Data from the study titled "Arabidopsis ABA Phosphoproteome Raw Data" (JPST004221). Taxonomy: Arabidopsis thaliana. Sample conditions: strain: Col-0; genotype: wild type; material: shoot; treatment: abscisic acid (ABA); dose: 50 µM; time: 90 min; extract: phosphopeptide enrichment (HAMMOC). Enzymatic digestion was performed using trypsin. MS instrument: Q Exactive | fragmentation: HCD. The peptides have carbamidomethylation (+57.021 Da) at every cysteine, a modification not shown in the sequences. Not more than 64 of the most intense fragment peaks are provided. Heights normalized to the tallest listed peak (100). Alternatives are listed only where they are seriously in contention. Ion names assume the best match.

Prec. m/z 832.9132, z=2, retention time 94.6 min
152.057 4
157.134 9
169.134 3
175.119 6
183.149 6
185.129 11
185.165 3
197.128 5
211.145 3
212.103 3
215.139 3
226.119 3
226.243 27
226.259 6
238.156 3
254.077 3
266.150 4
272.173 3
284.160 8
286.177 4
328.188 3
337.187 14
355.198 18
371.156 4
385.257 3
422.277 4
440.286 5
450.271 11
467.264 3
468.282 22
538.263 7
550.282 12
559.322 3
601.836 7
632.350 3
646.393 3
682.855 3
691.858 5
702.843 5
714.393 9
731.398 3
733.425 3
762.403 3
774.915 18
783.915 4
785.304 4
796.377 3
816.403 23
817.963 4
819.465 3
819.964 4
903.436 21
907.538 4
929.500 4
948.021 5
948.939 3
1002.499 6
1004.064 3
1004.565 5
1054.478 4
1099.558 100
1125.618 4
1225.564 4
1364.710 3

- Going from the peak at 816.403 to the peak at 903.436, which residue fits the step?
  The residue matching the gap of 87.033 is serine (S), residue mass 87.032.

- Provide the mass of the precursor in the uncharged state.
  1663.812 Da, from (m/z − 1.00728) × 2.

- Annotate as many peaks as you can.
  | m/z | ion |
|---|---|
| 175.119 | y1 |
| 385.257 | y3 |
| 559.322 | y5 |
| 816.403 | y7 |
| 903.436 | y8 |
| 1002.499 | y9 |
| 1099.558 | y10 |
| 550.282 | y10(2+) |
| 185.129 | b2 |
| 286.177 | b3 |
| 691.858 | y13-H3PO4(2+) |
| 355.198 | b4-H3PO4 |
| 468.282 | b5-H3PO4 |
| 157.134 | a2 |
| 783.915 | precursor-H3PO4(2+) |
| 169.134 | internal PV-CO |
| 183.149 | internal LP-CO |
| 197.128 | internal PV |
| 211.145 | internal LP |
| 215.139 | internal IT |
| 266.150 | internal PVS-H2O |
| 284.160 | internal PVS |

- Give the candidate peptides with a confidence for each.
  AITS[Phospho]LPVSPCSSPLR
Estimated probability: 0.90
Next best: none in contention

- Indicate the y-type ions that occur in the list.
  y1, y3, y5, y7, y8, y9 and y10.

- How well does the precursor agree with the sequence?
  Taking 832.9075 as the calculated m/z, the error equals +6.8 ppm.